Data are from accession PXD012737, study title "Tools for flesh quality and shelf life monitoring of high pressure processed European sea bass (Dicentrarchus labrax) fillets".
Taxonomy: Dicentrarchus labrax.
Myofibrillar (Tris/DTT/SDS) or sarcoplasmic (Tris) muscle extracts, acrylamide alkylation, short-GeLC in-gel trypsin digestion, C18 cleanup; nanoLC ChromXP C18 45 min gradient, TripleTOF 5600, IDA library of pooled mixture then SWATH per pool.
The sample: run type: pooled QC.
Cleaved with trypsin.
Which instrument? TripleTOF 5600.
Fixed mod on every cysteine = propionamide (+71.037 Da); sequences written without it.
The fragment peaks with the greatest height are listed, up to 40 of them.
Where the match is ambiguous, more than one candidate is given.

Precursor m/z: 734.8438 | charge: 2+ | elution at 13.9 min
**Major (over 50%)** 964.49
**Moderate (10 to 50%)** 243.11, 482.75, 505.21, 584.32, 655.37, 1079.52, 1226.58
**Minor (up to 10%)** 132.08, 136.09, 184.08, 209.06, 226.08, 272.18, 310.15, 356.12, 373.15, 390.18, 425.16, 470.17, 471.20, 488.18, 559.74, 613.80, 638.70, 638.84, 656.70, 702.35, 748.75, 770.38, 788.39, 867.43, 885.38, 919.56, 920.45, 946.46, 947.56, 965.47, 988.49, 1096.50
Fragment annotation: y5+ (584.32), y6+ +A (655.37), y7+ +D (770.38), y8+ +P (867.43), y9+ +P (964.49), y9++ (482.75), y10+ +D (1079.52), y11+ +F (1226.58), y11++ (613.80), b2+ +NQ (243.11), b3+ +F (390.18), b4+ +D (505.21), b8+ (885.38), b10+ +PN (1096.50), y9-H2O+ (946.46), b2-NH3+ (226.08), b3-NH3+ (373.15), b4-NH3+ (488.18)
Sequence: NQFDPPDAPNTPR [near certain, 99%]
Calculated mass: 1467.6743 Da | Precursor error: -0.8 ppm | Intensity explained: 84% | Cleavages seen: 8 of 12 | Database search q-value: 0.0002 | Species: Dicentrarchus labrax | Residues the ladder does not order: N1-Q2, P9-N10, T11-R13